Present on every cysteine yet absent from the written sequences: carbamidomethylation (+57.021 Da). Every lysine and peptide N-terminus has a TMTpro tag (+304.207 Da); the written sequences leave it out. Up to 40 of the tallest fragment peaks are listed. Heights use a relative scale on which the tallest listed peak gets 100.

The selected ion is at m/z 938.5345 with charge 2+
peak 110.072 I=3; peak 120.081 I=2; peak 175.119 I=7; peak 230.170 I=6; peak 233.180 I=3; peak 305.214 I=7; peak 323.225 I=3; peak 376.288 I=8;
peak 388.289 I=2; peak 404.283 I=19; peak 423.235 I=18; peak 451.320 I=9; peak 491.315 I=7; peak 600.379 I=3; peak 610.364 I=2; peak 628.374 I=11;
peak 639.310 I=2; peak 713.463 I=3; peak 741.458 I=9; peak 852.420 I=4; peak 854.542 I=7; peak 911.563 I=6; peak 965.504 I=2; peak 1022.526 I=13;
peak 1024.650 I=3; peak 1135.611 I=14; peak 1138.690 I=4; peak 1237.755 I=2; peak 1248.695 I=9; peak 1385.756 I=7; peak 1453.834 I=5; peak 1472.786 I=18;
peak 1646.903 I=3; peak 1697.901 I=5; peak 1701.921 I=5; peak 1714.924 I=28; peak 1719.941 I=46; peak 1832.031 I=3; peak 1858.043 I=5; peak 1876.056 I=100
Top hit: VSHLLGINVTDFTR
Posterior probability: 99%
Modified residues: only the fixed ones
Calculated mass: 1875.0539 Da
Precursor error: +0.3 ppm
Share of listed intensity explained: 71%
Cleavages seen: 11 of 13
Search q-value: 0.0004
Protein match: Myosin-9 (MYH9, A0A9F2QYK1)
Observed mass: 1875.054 Da
Order not fixed by the main ion series: T10-D11, F12-T13
Peak identities:
110.072	imm(H)
120.081	imm(F)
175.119	y1
305.214	intact tag
376.288	a1
404.283	b1
423.235	y3
491.315	b2
600.379	a3
610.364	b3-H2O
628.374	b3
639.310	y5
713.463	a4
741.458	b4
852.420	y7
854.542	b5
911.563	b6
965.504	y8
1022.526	y9
1024.650	b7
1135.611	y10
1138.690	b8
1237.755	b9
1248.695	y11
1385.756	y12
1453.834	b11
1472.786	y13
1876.056	p

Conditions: This sample is of Python bivittatus origin. Conditions of this sample: material: heart ventricle tissue; mixed: pooled feeding timepoints (TMT multiplex). The peptides result from digestion with trypsin. The peptides were measured on Q Exactive HF-X. Fragments with a clear isotope pattern were recalculated as singly charged ions.